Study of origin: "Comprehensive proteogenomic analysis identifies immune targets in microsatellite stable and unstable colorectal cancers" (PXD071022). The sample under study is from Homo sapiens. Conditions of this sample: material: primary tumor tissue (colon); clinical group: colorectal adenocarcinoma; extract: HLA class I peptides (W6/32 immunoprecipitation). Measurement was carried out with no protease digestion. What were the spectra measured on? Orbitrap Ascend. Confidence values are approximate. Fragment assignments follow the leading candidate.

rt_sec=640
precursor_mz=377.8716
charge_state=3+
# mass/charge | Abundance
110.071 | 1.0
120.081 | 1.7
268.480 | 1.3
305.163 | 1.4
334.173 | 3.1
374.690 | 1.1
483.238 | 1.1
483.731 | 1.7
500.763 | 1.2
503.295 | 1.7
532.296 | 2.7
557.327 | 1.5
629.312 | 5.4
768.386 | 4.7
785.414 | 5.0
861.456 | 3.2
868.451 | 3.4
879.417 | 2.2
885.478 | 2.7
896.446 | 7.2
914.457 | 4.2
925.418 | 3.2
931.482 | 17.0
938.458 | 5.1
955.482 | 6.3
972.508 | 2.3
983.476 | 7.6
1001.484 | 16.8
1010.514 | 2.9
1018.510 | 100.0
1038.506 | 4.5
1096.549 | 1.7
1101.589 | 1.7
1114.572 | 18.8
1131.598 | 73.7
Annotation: 503.295 = y4, 629.312 = b5, 768.386 = b6-NH3, 785.414 = b6, 861.456 = y7, 896.446 = b7-NH3, 983.476 = b8-NH3, 1131.598 = parent
Peptide call: NRSRDRQSL [90%]
Modifications: none
Precursor error: +2.2 ppm
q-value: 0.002
Source protein: A-kinase anchor protein 13 (AKAP13, Q12802)
Position in protein: 1500-1508
Observed mass: 1130.593 Da